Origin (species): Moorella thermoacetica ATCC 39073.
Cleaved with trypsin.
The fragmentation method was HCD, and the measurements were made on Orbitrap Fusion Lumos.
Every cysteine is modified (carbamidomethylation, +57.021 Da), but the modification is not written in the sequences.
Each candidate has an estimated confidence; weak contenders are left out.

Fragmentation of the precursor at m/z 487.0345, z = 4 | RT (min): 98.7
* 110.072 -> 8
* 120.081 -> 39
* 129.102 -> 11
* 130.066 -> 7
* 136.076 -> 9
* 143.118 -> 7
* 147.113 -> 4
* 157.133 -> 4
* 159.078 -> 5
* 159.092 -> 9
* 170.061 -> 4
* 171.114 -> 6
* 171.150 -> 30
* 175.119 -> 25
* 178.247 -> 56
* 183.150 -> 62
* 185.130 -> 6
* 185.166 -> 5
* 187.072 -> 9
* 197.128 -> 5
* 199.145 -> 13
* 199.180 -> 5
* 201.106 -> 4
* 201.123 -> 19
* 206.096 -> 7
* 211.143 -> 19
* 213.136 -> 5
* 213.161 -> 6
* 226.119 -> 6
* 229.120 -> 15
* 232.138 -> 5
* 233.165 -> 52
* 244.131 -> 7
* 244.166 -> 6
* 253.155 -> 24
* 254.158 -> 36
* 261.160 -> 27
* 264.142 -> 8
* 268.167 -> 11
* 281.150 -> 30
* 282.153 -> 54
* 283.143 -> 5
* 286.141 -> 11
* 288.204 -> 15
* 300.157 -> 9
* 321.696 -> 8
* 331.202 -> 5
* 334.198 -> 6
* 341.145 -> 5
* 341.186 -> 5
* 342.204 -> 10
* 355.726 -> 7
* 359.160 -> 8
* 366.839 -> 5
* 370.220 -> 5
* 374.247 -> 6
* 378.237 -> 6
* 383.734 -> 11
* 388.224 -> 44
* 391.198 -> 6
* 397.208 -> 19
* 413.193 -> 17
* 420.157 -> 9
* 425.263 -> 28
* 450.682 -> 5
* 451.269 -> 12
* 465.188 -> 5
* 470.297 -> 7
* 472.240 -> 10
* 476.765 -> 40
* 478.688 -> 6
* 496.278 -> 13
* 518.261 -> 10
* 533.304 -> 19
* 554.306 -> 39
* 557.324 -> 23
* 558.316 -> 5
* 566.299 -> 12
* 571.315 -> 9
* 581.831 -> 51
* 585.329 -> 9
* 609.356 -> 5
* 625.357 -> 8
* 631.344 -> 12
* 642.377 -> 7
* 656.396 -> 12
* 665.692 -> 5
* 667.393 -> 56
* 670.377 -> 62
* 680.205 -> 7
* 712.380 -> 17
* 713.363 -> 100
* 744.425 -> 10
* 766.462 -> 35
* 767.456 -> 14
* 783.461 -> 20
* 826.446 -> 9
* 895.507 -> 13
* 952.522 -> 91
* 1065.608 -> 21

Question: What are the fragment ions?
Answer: 175.119 = y1, 288.204 = y2, 425.263 = y3, 213.136 = y3++, 554.306 = y4, 667.393 = y5, 334.198 = y5++, 766.462 = y6, 383.734 = y6++, 895.507 = y7, 952.522 = y8, 476.765 = y8++, 1065.608 = y9, 533.304 = y9++, 581.831 = y10++, 388.224 = y10+++, 199.145 = b2, 670.377 = b6, 783.461 = b7, 171.150 = a2, 268.167 = internal PLG, 286.141 = internal GEV, 300.157 = internal LGE, 342.204 = internal DLL, 397.208 = internal PLGE, 470.297 = internal KDLL, 472.240 = internal DKDL, 496.278 = internal PLGEV, 110.072 = imm. H

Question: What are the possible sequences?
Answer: VVDKDLLPLGEVLEHLR
Confidence in the match: 99%

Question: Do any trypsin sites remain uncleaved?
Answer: 1, located after K4.